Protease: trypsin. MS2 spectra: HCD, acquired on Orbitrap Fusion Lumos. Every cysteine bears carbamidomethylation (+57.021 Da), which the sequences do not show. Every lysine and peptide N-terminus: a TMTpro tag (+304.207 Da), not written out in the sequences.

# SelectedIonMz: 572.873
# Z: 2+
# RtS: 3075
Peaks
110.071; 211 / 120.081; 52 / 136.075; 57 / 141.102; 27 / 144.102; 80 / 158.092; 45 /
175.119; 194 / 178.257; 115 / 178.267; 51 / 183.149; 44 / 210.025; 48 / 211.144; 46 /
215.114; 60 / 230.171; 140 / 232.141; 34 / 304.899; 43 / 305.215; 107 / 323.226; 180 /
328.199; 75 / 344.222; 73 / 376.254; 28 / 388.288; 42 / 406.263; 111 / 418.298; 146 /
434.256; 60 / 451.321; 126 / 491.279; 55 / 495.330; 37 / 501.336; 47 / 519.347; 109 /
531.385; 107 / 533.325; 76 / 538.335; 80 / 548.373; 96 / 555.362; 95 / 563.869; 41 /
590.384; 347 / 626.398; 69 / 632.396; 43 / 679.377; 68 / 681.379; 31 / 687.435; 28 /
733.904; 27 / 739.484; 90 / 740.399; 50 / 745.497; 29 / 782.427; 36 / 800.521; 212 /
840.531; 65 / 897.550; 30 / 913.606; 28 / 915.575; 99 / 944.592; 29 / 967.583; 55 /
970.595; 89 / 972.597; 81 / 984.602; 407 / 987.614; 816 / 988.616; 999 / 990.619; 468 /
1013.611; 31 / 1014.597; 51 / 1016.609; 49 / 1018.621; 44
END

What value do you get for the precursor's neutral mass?
That works out to 1143.731 Da: (m/z − 1.00728) × 2.

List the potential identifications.
  TIAPIIGR [99%]

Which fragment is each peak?
- b3, 590.384
- b5, 800.521
- y1, 175.119
- b1, 406.263
- b2, 519.347
- cleaved tag, 305.215
- y5, 555.362
- y7, 739.484
- y5-NH3, 538.335
- y3-NH3, 328.199
- y6, 626.398
- y2-NH3, 215.114
- b2-H2O, 501.336
- y1-NH3, 158.092
- parent-H2O++, 563.869
- y2, 232.141
- b4, 687.435
- b6, 913.606

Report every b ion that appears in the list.
b1, b2, b3, b4, b5 and b6.